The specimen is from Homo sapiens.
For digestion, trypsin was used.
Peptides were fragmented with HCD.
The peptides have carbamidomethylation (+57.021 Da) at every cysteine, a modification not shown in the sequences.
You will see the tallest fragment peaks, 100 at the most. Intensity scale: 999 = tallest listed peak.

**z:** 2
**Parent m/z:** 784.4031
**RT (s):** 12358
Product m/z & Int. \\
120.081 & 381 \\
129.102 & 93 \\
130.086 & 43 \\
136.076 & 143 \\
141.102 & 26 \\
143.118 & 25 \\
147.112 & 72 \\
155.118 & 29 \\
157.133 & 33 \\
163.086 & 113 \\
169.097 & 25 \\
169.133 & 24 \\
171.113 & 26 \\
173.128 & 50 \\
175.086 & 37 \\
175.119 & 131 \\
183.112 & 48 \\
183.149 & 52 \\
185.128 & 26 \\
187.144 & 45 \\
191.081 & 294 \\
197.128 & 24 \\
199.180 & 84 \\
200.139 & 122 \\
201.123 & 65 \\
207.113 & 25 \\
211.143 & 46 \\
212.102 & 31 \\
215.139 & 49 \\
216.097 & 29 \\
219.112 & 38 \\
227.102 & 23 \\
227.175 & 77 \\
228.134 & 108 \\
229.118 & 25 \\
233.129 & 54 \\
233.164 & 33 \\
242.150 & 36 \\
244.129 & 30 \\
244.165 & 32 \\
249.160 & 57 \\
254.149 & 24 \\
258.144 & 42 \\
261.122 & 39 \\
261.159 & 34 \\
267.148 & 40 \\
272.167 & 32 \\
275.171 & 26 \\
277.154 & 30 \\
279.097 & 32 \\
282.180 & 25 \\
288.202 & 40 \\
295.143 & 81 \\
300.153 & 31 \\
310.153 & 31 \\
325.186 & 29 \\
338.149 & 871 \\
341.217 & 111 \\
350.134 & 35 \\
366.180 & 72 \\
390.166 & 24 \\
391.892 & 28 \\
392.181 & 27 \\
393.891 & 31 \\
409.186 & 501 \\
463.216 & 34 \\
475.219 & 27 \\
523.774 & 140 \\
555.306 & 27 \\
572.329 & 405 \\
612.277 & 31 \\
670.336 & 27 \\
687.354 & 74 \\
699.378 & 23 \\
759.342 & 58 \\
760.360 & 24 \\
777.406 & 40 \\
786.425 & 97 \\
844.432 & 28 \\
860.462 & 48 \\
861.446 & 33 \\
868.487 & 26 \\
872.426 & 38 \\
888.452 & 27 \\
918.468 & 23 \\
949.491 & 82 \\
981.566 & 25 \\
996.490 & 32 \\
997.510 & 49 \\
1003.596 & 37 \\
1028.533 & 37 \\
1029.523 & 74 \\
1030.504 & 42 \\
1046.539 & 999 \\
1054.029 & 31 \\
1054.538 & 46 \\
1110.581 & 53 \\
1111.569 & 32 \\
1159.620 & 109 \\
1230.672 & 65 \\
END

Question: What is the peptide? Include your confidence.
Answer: (carb)-FFALPYVDHFLR (very strong, 99%)

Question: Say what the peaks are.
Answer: 120.081: imm(F) | 136.076: imm(Y) | 157.133: internal AL-CO | 163.086: a1 | 175.119: y1 | 183.149: internal LP-CO | 185.128: internal AL | 191.081: b1 | 211.143: internal LP | 219.112: internal FA | 233.129: internal PY-CO | 233.164: internal FL-CO | 261.122: internal PY | 261.159: internal FL | 282.180: internal ALP | 288.202: y2 | 310.153: a2 | 338.149: b2 | 409.186: b3 | 475.219: internal PYVD | 523.774: y8^2+ | 555.306: y4-NH3 | 572.329: y4 | 612.277: internal PYVDH | 670.336: y5-NH3 | 687.354: y5 | 759.342: internal PYVDHF | 786.425: y6 | 949.491: y7 | 996.490: b8 | 1028.533: y8-H2O | 1046.539: y8 | 1159.620: y9 | 1230.672: y10

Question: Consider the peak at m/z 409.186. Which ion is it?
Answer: The annotation at m/z 409.186 is b3, which stands for the first 3 residues (FFA), charge 1+.

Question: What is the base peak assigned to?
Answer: m/z 1046.539, ion y8, the last 8 residues (PYVDHFLR), charge 1+.

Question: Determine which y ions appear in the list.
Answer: y1, y2, y4, y5, y6, y7, y8, y9 and y10.

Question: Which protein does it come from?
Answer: Large ribosomal subunit protein uL29m (MRPL47, Q9HD33), residues 199 to 210.